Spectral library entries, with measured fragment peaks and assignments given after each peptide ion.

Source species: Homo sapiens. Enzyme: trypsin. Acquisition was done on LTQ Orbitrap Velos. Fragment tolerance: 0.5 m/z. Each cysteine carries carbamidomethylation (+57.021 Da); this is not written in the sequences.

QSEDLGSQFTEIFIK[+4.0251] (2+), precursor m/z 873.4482
339.14 13
411.21 11 y(3)
442.11 6
443.08 11 b(4)-NH3
485.30 4
502.21 7
524.32 8 y(4)
528.18 4
555.22 6 b(5)-H2O
556.15 7 b(5)-NH3
568.21 5
573.21 5 b(5)
585.24 13
586.24 4
603.25 12
613.20 8 b(6)-NH3
653.36 7 y(5)
654.35 4 y(5) isotope
682.28 5
699.33 4
700.32 8
742.42 5
754.37 10 y(6)
755.41 5 y(6) isotope
766.10 6
773.22 7
817.00 13
830.37 100
846.49 16
855.44 72
856.36 78
857.35 31
864.15 100 precursor-H2O++
864.86 50
901.41 15 y(7)
922.43 5
969.41 5
975.30 7 b(9)-NH3
976.41 4 b(9)-NH3 isotope
1014.65 7
1015.55 4
1026.50 4
1029.45 13 y(8)
1030.44 7 y(8) isotope
1110.70 7
1111.41 6
1116.44 14 y(9)
1117.47 7 y(9) isotope
1171.52 5
1172.47 9
1173.47 48 y(10)
1174.45 26 y(10) isotope
1187.38 5
1202.62 8
1222.35 4 b(11)
1286.52 9 y(11)
1287.59 7 y(11) isotope
1304.51 4
1318.39 7 b(12)-NH3
1335.42 6 b(12)
1336.40 4 b(12) isotope
1401.54 4 y(12)
1402.60 4 y(12) isotope
1578.48 4
Match confidence: near certain, 99%

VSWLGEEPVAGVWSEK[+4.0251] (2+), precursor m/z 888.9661
355.13 9 b(3)-H2O
373.13 6 b(3)
458.24 6 a(4)
486.23 9 b(4)
508.29 7
553.26 24 y(4)
555.21 8
615.36 5
654.28 10 b(6)-H2O
672.31 9 b(6)
676.32 8
677.39 8
684.26 10
702.55 10
709.36 25 y(6)
732.65 25
733.48 14
773.23 13 a(7)
774.46 14
780.39 25 y(7)
783.36 20 b(7)-H2O
795.70 38 y(14)++
801.33 35 b(7)
802.41 9 b(7) isotope
853.41 14
860.43 12
861.51 10
870.41 61 a(8)
871.41 38
873.50 12
878.80 16
879.54 24 y(8)
972.53 6
973.47 7
974.47 11
975.48 20
976.47 100 y(9)
977.44 15 y(9) isotope
997.42 14 b(9)
1045.64 7
1054.68 13
1068.45 16 b(10)
1069.52 7 b(10) isotope
1073.62 6
1087.59 7 y(10)-H2O
1104.49 8
1105.51 39 y(10)
1125.40 7 b(11)
1146.73 9
1147.65 7
1206.56 6 b(12)-H2O
1212.71 10
1213.67 11
1219.67 5
1224.49 30 b(12)
1225.56 13 b(12) isotope
1234.53 17 y(11)
1264.55 6
1289.52 7
1290.52 14
1291.52 79 y(12)
1292.45 15 y(12) isotope
1404.60 10 y(13)
1410.58 10 b(13)
Match confidence: very likely, 90%

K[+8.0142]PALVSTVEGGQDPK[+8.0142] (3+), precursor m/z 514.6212
173.07 2
175.13 3
185.09 2
201.05 2
208.16 2
217.08 3 b(2)-NH3
225.11 2
226.10 16
227.10 3
229.15 2
230.06 2
234.10 5
240.09 1
242.10 3
243.08 2
244.19 2
245.07 3
248.08 4 y(4)++
252.13 12 y(2)
270.13 5
288.15 5 b(3)-NH3
305.21 4 b(3)
314.18 6
343.22 8
344.20 15 b(7)-H2O++
360.71 24 y(7)-H2O++
369.38 34 y(7)++
388.47 24
393.72 35 b(8)-H2O++
402.79 24 b(8)++
419.28 15 y(8)++
441.69 29
467.28 99 b(9)++
496.39 47
497.36 28
502.53 100
505.09 91
505.82 67
508.06 33
552.27 24 y(5)
557.27 11
609.27 100 y(6)
610.27 17 y(6) isotope
638.46 17
640.38 22
645.58 35 b(13)++
649.08 38
650.07 26
705.40 22 b(7)
714.38 14
738.29 77 y(7)
739.26 16 y(7) isotope
757.32 13
768.37 13
785.29 13
797.37 9
804.45 28 b(8)
834.42 8
856.35 4
871.42 5
881.46 13
882.39 11
892.44 3
933.45 2 b(9)
Match confidence: near certain, 98%

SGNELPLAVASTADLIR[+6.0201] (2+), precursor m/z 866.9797
324.15 2
388.10 2 b(4)
407.30 2 y(3)
409.28 2
438.17 2
456.16 5
466.18 3
473.20 2 a(5)
483.28 4 b(5)-H2O
484.16 6 b(5)-NH3
501.18 13 b(5)
522.30 5 y(4)
536.34 2
567.36 2
593.31 5 y(5)
616.66 4
673.40 5 y(13)++
686.38 2
694.39 8 y(6)
711.30 4 b(7)
752.47 5
753.32 5
765.36 7 b(8)-NH3
781.38 18 y(7)
782.33 9
794.91 6 y(15)++
839.61 7
840.51 6
845.49 11
848.52 26
849.40 21
852.44 31 y(8)
857.18 12
934.50 3
935.42 4 b(10)-NH3
948.71 2
951.49 21 y(9)
952.47 14 b(10)
953.45 3 b(10) isotope
1004.24 3
1007.35 2
1021.23 4
1022.47 12 y(10) or b(11)-NH3
1023.65 2
1039.44 4 b(11)
1056.49 2
1063.23 2
1084.56 2
1118.32 3
1119.18 3
1123.42 2 b(12)-NH3
1135.67 2 y(11)
1140.48 2 b(12)
1162.71 2
1163.58 2
1199.60 2
1211.65 3 b(13)
1214.66 2 y(12)-H2O
1231.61 6
1232.61 100 y(12)
1233.66 11 y(12) isotope
1326.52 2 b(14)
1345.63 5
1552.66 4 b(16)
Match confidence: near certain, 99%

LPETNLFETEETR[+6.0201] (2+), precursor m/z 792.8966
282.12 8 y(2)
286.06 5
328.16 5
411.20 7 y(3)
425.16 4
433.16 9
442.17 6
519.51 6
520.22 7
527.27 7 a(5)
538.22 12 b(5)-NH3
539.26 7
540.26 13 y(4)
555.25 13 b(5)
576.34 6
621.28 8
640.35 10 a(6)
641.27 28 y(5)
650.36 9 b(6)-H2O
651.29 12 b(6)-NH3
668.32 17 b(6)
680.29 11
736.14 94 y(12)++
736.80 47
752.71 56
757.52 56
770.36 54 y(6)
774.44 70
775.33 100
783.61 65 precursor-H2O++
833.35 8
835.66 5
836.49 4
837.55 5
838.52 8
841.47 5
865.21 5
916.36 9 a(8)
917.33 92 y(7)
918.35 28 y(7) isotope
932.30 8
943.03 11
944.16 10
948.91 87
949.58 68
1003.39 26
1004.15 9
1030.39 30 y(8)
1031.42 11 y(8) isotope
1038.43 42
1039.43 25
1040.44 10
1088.65 5
1089.55 6
1091.70 7
1144.40 24 y(9)
1145.40 11 y(9) isotope
1151.51 4
1152.51 4
1245.45 25 y(10)
1246.49 15 y(10) isotope
1303.42 7 b(11)
1374.49 16 y(11)
1375.47 9 y(11) isotope
Match confidence: near certain, 99%